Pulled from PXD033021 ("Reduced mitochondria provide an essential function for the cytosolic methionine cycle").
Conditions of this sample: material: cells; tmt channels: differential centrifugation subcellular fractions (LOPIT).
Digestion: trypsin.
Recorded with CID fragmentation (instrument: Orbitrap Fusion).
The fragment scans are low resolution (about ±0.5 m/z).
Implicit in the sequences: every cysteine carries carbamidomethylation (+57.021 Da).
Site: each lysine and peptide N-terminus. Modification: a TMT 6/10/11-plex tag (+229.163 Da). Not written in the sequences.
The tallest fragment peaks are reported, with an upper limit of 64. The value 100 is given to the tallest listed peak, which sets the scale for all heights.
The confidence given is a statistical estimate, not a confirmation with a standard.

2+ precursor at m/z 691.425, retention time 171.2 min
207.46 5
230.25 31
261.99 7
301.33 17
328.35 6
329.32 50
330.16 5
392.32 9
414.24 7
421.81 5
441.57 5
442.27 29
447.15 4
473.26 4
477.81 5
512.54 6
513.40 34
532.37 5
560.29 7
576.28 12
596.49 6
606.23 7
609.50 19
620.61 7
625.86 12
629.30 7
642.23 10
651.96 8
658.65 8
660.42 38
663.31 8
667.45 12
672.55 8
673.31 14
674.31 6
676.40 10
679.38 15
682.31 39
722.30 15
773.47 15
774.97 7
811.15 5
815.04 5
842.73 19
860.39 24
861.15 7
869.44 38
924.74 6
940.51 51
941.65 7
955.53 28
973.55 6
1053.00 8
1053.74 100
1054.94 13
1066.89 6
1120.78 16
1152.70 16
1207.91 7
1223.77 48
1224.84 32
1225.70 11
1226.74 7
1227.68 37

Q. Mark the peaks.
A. 261.99 (y2), 301.33 (a1), 329.32 (b1), 392.32 (y3-NH3), 414.24 (a2), 442.27 (b2), 513.40 (b3), 609.50 (y5), 642.23 (b4-H2O), 660.42 (b4), 682.31 (precursor-H2O++), 722.30 (y6), 773.47 (b5), 860.39 (b6), 869.44 (y7), 940.51 (y8), 941.65 (y8 iso1), 955.53 (b7-H2O), 973.55 (b7), 1053.74 (y9), 1120.78 (b8), 1207.91 (b9)

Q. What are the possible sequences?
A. VLAFLSIFSR (99%)

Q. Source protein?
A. YeeE/YedE family protein (PAPYR_10562, A0ABQ8U5M0), residues 37 to 46.

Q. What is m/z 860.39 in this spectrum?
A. m/z 860.39 corresponds to b6, i.e. the first 6 residues (VLAFLS), charge 1+.